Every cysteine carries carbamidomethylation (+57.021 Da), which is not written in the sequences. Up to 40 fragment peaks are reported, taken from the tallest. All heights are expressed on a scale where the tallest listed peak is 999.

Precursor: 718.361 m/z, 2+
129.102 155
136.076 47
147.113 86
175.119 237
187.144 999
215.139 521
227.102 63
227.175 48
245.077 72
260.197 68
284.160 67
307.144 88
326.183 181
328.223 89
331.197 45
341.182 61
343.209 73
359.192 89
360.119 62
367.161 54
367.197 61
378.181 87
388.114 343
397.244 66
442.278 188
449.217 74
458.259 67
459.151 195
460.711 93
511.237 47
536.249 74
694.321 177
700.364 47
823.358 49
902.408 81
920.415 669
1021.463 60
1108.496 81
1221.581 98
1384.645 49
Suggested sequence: TILSTPEGTSAACK
Certainty: near certain, 99%
PTMs: only the fixed ones
Intensity explained: 65%
Bond coverage: 11 of 13
Protein match: Insulin-like growth factor 2 mRNA-binding protein 3 (IGF2BP3, O00425)
Residues: 245-258
Neutral mass: 1434.707 Da
Residues the ladder does not order: T1-I2, G8-T9
Fragment assignments: y1 +K at 147.113 | y2 +C at 307.144 | y3 +A at 378.181 | y4 +A at 449.217 | y5 +S at 536.249 | y7 +GT at 694.321 | y8 +E at 823.358 | y9 +P at 920.415 | y9²⁺ at 460.711 | y10 +T at 1021.463 | y10²⁺ at 511.237 | y11 +S at 1108.496 | y12 +L at 1221.581 | b2 +TI at 215.139 | b3 +L at 328.223 | y1-H2O at 129.102 | y9-H2O at 902.408 | b4-H2O at 397.244 | a2 at 187.144 | int(PE) at 227.102 | int(IL) at 227.175

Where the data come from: Origin (species): Homo sapiens. The sample: clinical group: histologically normal; time: fetal; material: liver; extract: basic reversed-phase peptide fractionation; method: basic reversed-phase fractionation, LTQ Orbitrap Elite; fraction: 17. The spectra were recorded with HCD fragmentation.